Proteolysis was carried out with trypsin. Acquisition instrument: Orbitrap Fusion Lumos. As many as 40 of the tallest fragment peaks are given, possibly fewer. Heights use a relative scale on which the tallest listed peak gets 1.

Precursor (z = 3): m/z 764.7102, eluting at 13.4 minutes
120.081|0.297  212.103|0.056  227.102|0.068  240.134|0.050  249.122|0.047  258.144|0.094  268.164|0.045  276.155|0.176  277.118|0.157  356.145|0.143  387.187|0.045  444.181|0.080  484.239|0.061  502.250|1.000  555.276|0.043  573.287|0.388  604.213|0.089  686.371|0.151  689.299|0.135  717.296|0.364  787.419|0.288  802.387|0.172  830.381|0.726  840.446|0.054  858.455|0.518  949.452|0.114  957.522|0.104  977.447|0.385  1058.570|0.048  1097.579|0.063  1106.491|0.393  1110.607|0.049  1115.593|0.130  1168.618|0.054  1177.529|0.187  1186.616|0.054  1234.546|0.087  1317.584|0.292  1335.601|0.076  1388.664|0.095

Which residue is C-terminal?
K (lysine).

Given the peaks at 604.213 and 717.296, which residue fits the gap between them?
Difference 113.083, in line with leucine or isoleucine (L/I) (residue mass 113.084).

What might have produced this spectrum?
GRDDC[Carbamidomethyl]LLFEAGTVATLAPEEK [confident]

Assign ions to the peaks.
502.25 (y4); 830.38 (b7); 858.46 (y8); 1106.49 (b9); 573.29 (y5); 977.45 (b8); 717.30 (b6); 120.08 (imm. F); 1317.58 (b12-H2O); 787.42 (y7); 1177.53 (b10); 276.16 (y2); 802.39 (a7); 277.12 (internal FE); 686.37 (y6); 356.15 (internal PEE); 689.30 (a6); 1115.59 (y11); 949.45 (a8); 957.52 (y9); 258.14 (y2-H2O); 604.21 (b5); 1234.55 (b11); 444.18 (b4); 1335.60 (b12); 227.10 (internal PE); 1097.58 (y11-H2O); 484.24 (y4-H2O); 840.45 (y8-H2O); 1168.62 (y12-H2O); 1058.57 (y10); 249.12 (internal FE-CO); 387.19 (y3-H2O); 555.28 (y5-H2O)